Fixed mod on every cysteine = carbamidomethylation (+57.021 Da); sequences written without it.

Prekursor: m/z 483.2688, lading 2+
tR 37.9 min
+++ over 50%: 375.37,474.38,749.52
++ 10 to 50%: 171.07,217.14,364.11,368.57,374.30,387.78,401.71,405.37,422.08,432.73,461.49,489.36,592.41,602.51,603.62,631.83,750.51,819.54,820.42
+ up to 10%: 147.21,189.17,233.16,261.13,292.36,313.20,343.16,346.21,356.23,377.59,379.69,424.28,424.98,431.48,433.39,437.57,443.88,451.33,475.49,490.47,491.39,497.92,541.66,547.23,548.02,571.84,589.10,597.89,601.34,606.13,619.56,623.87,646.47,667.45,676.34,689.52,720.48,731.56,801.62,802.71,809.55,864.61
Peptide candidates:
  TDFIDKVK (confident)
Mods: none
Share of listed intensity explained: 64%
Bond coverage: 7 of 7
Source protein: UPF0337 protein SAV0840 (SAV0840, Q99VG5)
Residues: 52-59
Cleavage: one end was not made by the enzyme
Residues whose order the peaks leave open: none
Fragment ions:
y1+	147.21
a2+	189.17
b2+	217.14
b3-H2O+	346.21
y3-H2O+	356.23
b3+	364.11
y3+	374.30
y6++	375.37
y7++	432.73
prec-H2O++	474.38
y4+	489.36
y4+ M+1	490.47
b5+	592.41
y5+	602.51
y5+ M+1	603.62
b6+	720.48
y6-H2O+	731.56
y6+	749.52
y6+ M+1	750.51
b7+	819.54
y7+	864.61

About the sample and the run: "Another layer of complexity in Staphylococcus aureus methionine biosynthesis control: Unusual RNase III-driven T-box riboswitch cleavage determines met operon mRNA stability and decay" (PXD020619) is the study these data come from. Sample source (organism): Staphylococcus aureus subsp. aureus str. Newman. Sample conditions: strain: Newman; material: cells; medium: chemically defined medium without methionine; treatment: methionine addition after methionine deprivation; dose: 10 mM methionine; time: 240 min after methionine addition; method: Orbitrap Elite, label-free. The proteins had been digested by trypsin. Note that fragmentation was by CID. Expect fragment mass errors of up to 0.5 m/z.